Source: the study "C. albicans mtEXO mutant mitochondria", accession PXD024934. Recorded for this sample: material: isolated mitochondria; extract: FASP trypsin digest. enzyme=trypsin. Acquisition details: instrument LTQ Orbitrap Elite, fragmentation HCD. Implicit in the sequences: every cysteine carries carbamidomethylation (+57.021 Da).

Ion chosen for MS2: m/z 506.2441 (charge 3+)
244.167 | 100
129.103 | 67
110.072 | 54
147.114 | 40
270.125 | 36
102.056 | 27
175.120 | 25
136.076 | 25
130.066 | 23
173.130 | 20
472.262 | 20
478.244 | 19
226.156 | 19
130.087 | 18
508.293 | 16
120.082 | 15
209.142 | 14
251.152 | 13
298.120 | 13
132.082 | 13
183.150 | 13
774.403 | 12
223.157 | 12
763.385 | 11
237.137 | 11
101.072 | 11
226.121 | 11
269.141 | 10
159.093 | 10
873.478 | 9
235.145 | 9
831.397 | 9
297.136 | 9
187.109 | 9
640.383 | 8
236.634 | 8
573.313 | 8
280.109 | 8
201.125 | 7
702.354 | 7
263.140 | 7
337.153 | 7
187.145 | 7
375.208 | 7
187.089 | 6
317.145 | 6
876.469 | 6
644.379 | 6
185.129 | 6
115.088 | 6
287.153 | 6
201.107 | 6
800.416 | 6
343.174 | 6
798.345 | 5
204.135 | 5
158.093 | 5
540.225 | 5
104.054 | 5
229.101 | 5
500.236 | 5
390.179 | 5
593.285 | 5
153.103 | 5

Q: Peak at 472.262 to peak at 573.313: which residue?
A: They sit 101.051 apart, and that matches threonine (T) (residue mass 101.048).

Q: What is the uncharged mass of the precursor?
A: It comes to 1515.710 Da, via (m/z − 1.00728) × 3.

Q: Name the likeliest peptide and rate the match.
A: QWENKEETPMPK
Probability: 0.99

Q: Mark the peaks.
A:
mz,ion
147.11,y1
244.17,y2
375.21,y3
472.26,y4
236.63,y4++
573.31,y5
702.35,y6
831.40,y7
129.10,y1-H2O
130.09,y1-NH3
226.16,y2-H2O
593.29,y10-NH3++
297.14,b2-H2O
298.12,b2-NH3
540.23,b4-H2O
798.35,b6-NH3
101.07,a1
287.15,a2
500.24,precursor-H2O+++
102.06,Imm-E
104.05,Imm-M
159.09,Imm-W

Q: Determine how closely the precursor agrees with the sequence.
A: The error is +5.1 ppm relative to the theoretical m/z of 506.2415.

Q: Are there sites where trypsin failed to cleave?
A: 1 in total, after K5.

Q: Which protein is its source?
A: NADH-ubiquinone oxidoreductase (CAALFM_CR02620CA, Q5A222), residues 13 to 24.